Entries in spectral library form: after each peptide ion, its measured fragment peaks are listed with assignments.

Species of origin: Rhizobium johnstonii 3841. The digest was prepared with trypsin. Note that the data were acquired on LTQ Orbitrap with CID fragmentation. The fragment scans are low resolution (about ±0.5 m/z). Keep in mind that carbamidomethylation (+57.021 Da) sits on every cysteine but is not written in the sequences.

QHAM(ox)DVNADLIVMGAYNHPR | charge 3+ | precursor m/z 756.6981
249.19 10 b2-17
272.33 18 y2
320.23 7 b3-17
409.38 9 y3
467.33 7 b4-17
473.57 10 y8^2+
490.95 18
523.20 20
547.22 28
547.86 12
581.35 9 b5-18
582.43 11
589.98 6
603.77 24
604.44 16
635.96 5 y11^2+
653.06 6
653.78 34
668.58 5
681.32 12 b6-17
686.45 20 y5
687.46 4 y5 isotope
690.94 5
714.17 4 y19^3+
718.93 9 b13-18^2+
723.78 8
729.32 21 y13^2+
729.96 93
731.38 4
735.56 8
738.60 8
739.63 5
744.63 12
745.40 100
747.43 24 b14-18^2+
748.55 4
783.13 11 b15-18^2+
786.11 24 y14^2+
814.49 57 y7
815.50 15 y7 isotope
835.75 32 y15^2+
893.14 29 y16^2+
921.74 7 b17-18^2+
945.55 35 y8
946.56 10 y8 isotope
966.76 32 y17^2+
970.20 8
980.39 9 b9-18
981.47 17 b9-17
989.99 22
990.66 45
999.22 9 b18^2+
1002.25 82 y18^2+
1003.21 5
1044.54 22 y9
1045.66 9 y9 isotope
1058.58 9
1093.42 7
1094.46 22
1095.56 5
1157.64 5 y10
1206.45 7
1207.47 15
1306.50 7
P(correct): 99%